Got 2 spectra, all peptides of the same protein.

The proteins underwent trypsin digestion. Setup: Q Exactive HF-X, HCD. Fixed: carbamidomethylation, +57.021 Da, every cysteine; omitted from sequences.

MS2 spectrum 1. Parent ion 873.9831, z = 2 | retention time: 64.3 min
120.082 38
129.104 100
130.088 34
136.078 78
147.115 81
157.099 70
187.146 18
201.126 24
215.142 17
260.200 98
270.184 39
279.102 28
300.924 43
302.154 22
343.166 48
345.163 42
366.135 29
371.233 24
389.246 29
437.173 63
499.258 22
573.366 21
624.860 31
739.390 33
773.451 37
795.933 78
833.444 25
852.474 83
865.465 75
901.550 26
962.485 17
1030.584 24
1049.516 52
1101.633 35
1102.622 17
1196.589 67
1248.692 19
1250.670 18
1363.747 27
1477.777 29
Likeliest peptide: [+43.0058]-IINDFAEKAEALEIK
Probability correct: 0.85
Identified fragments: 129.10 is a1, 260.20 is y2, 147.12 is y1, 795.93 is y14++, 865.47 is prec-NH3++, 157.10 is b1, 343.17 is internal IND, 270.18 is b2, 120.08 is imm F, 773.45 is y7, 1101.63 is y10, 130.09 is y1-NH3, 739.39 is y13++, 624.86 is y11++, 389.25 is y3, 1477.78 is y13, 1363.75 is y12, 901.55 is y8, 371.23 is y3-H2O, 1030.58 is y9, 499.26 is b4, 573.37 is y5, 1248.69 is y11

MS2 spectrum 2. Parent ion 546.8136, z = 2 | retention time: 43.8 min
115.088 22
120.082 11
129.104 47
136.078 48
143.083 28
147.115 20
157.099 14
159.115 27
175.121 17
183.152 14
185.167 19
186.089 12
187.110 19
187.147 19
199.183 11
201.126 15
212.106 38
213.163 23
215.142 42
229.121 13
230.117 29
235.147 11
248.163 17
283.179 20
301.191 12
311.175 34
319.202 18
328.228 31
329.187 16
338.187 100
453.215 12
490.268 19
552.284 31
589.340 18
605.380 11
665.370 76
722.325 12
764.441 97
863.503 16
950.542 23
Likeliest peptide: AASVVIVDYR
Probability correct: 0.99
Identified fragments: 338.19 is y2, 764.44 is y6, 665.37 is y5, 136.08 is imm Y, 212.11 is b3-H2O, 311.18 is b4-H2O, 552.28 is y4, 230.12 is b3, 143.08 is b2, 159.12 is internal SV-CO, 213.16 is internal VI, 950.54 is y8, 115.09 is a2, 187.11 is internal SV, 185.17 is internal VI-CO, 175.12 is y1, 863.50 is y7, 329.19 is b4, 301.19 is a4, 453.22 is y3

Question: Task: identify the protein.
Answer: Large ribosomal subunit protein uL10 (rplJ, A0AAW9JVB0, Carnobacterium maltaromaticum).

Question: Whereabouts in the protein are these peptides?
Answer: AASVVIVDYR (23-32), IINDFAEKAEALEIK (96-110).

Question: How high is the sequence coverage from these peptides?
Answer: The covered part amounts to 25 of 167 residues (15%).